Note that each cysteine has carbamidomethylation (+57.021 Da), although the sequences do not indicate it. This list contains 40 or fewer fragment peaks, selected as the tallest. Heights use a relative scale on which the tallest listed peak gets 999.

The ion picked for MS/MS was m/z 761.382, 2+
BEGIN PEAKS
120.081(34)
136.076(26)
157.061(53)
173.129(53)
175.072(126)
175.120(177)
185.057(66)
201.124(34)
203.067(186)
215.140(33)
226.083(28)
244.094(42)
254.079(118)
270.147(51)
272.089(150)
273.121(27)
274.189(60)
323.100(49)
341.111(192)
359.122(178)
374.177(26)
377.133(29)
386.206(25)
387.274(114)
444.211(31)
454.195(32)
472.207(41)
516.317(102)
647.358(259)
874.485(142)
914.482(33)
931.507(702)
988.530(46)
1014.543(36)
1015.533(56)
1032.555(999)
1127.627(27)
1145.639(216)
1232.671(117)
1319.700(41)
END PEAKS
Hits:
1. DSSSLTGNIMELVR	99%
Mods: none
Elemental formula: C62H108N18O24S
Intensity explained: 85%
Backbone bonds with an ion: 11 of 13
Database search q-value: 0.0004
From protein: Fibrinogen alpha chain (FGA, A0A6J2DLB9)
Residues: 101-114
Organism: Zalophus californianus
Neutral mass: 1520.749 Da
Marked peaks:
BEGIN PEAKS
120.081(34) (unassigned)
136.076(26) (unassigned)
157.061(53) (unassigned)
173.129(53) (int SL-CO)
175.072(126) (a2)
175.120(177) (y1)
185.057(66) (b2-H2O)
201.124(34) (int SL)
203.067(186) (b2)
215.140(33) (int LT)
226.083(28) (unassigned)
244.094(42) (unassigned)
254.079(118) (unassigned)
270.147(51) (unassigned)
272.089(150) (b3-H2O)
273.121(27) (int TGN)
274.189(60) (y2)
323.100(49) (unassigned)
341.111(192) (unassigned)
359.122(178) (b4-H2O)
374.177(26) (int IME)
377.133(29) (b4)
386.206(25) (int LTGN)
387.274(114) (y3)
444.211(31) (unassigned)
454.195(32) (unassigned)
472.207(41) (b5-H2O)
516.317(102) (y4)
647.358(259) (y5)
874.485(142) (y7)
914.482(33) (y8-NH3)
931.507(702) (y8)
988.530(46) (unassigned)
1014.543(36) (y9-H2O)
1015.533(56) (y9-NH3)
1032.555(999) (y9)
1127.627(27) (y10-H2O)
1145.639(216) (y10)
1232.671(117) (y11)
1319.700(41) (y12)
END PEAKS

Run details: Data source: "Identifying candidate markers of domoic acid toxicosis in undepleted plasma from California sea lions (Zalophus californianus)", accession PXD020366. Source organism: Zalophus californianus. The sample: material: plasma, undepleted. The digesting enzyme was trypsin. Acquired on Orbitrap Fusion Lumos.